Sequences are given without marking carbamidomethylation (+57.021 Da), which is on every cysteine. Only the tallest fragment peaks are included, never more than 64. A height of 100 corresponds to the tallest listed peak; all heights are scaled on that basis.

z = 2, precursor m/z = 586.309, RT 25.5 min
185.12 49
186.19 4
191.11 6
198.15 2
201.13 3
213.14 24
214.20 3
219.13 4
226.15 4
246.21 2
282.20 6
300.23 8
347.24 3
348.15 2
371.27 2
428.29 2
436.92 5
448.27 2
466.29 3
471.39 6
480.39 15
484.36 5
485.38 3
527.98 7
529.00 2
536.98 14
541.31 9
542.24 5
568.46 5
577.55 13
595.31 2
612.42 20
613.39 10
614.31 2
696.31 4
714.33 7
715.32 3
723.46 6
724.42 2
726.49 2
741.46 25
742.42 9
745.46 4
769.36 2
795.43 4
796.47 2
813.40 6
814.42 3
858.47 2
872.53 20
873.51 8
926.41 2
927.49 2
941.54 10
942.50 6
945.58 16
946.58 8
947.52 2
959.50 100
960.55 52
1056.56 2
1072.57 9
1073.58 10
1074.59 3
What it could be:
* VLSMEAGHTVK (confidence 99%)
Mods: none | Formula: C50H86N14O16S | Matched intensity: 72% | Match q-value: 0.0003 | Precursor neutral mass: 1170.603 Da
Matched peaks: a2 = 185.12, b2 = 213.14, y2 = 246.21, b3-H2O = 282.20, b3 = 300.23, y3 = 347.24, y7++ = 371.27, y8++ = 436.92, y4-H2O = 466.29, y9++ = 480.39, y4 = 484.36, y10++ = 536.98, y5 = 541.31, p-H2O++ = 577.55, y6-NH3 = 595.31, y6 = 612.42, y7-H2O = 723.46, y7 = 741.46, y7 M+1 = 742.42, y8 = 872.53, y8 M+1 = 873.51, b9 = 926.41, y9-H2O = 941.54, y9 = 959.50, y9 M+1 = 960.55, y10 = 1072.57

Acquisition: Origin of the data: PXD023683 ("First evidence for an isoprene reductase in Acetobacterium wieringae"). The sample: organism: enrichment culture (Acetobacterium wieringae and Comamonas sp.); material: cells; medium: H2/bicarbonate minimal medium; treatment: isoprene; time: 10 days. Cleavage enzyme: trypsin. Instrument and fragmentation method: Orbitrap Fusion Lumos, HCD. Fragment tolerance: 0.5 m/z.